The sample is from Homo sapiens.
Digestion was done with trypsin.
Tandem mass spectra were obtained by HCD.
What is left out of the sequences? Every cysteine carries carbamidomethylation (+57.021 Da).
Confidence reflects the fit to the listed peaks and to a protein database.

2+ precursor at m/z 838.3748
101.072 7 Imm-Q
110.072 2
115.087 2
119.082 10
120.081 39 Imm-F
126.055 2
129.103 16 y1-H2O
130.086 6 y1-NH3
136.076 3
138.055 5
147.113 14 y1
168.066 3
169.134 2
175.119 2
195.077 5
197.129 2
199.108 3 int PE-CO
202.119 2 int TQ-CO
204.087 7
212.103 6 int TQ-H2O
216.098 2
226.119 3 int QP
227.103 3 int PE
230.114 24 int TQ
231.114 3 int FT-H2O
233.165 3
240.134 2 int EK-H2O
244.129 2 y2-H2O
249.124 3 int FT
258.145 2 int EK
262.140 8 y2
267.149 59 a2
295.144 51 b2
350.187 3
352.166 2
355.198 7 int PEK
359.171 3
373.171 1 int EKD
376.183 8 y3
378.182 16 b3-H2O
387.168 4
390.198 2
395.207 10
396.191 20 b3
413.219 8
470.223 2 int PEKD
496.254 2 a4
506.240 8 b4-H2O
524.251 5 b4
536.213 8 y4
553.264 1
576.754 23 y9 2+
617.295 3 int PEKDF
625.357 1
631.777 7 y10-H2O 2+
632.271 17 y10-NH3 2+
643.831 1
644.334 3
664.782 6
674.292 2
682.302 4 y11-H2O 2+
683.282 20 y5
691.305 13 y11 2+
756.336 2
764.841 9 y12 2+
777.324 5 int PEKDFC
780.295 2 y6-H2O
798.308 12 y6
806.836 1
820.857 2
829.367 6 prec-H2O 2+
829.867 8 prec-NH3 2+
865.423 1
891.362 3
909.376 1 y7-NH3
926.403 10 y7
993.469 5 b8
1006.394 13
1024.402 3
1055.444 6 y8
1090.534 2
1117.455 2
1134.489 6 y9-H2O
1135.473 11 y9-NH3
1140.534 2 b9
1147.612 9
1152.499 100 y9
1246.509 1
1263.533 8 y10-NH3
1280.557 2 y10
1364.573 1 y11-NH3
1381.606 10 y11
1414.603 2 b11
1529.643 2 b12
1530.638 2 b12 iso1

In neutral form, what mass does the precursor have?
Mass (neutral) 1674.735 Da, computed as (m/z − 1.00728) × 2.

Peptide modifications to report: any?
The answer is no.

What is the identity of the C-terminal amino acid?
Lysine, K.

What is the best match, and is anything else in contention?
1. FFTQPEKDFCNDK: 0.99

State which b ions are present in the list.
b2, b3, b4, b8, b9, b11 and b12.

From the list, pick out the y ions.
y1, y2, y3, y4, y5, y6, y7, y8, y9, y10, y11 and y12.

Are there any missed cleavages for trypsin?
The count is 1, after K7.

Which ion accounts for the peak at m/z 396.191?
mz=396.191; ion=b3; description=the first 3 residues (FFT), charge 1+